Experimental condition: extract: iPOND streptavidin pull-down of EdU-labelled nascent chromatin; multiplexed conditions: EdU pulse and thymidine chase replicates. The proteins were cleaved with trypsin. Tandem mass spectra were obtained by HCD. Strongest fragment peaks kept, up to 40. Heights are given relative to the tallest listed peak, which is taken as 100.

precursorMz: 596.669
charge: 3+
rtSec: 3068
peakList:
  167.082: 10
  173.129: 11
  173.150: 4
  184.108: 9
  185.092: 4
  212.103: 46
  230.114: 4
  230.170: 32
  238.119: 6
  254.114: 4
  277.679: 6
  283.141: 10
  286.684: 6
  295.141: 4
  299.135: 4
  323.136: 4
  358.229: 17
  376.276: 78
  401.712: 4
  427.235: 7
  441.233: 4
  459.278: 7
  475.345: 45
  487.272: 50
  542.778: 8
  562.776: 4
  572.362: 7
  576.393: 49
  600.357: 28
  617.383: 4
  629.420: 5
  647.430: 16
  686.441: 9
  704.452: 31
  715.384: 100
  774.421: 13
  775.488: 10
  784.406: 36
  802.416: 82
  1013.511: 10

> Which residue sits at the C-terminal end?
K, lysine.

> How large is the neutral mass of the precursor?
1786.985 Da, where the mass equals 3 times (m/z − 1.00728).

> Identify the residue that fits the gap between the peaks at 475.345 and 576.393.
They sit 101.048 apart, and that matches threonine (T) (residue mass 101.048).

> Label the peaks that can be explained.
* 167.08 = internal SP-H2O
* 184.11 = internal PN-CO
* 185.09 = internal SP
* 212.10 = internal PN
* 230.11 = internal GAT
* 230.17 = intact tag
* 283.14 = internal PNA
* 299.14 = internal SPN
* 358.23 = b1
* 376.28 = y1
* 459.28 = a2
* 475.35 = y2
* 487.27 = b2
* 572.36 = a3
* 576.39 = y3
* 600.36 = b3
* 629.42 = y4-H2O
* 647.43 = y4
* 686.44 = y5-H2O
* 704.45 = y5
* 715.38 = b4
* 774.42 = a5
* 775.49 = y6
* 784.41 = b5-H2O
* 802.42 = b5
* 1013.51 = b7

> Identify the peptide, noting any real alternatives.
1. [TMT6plex]-QEIDSPNAGATVK[TMT6plex] - 99%

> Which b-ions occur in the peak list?
b1, b2, b3, b4, b5 and b7.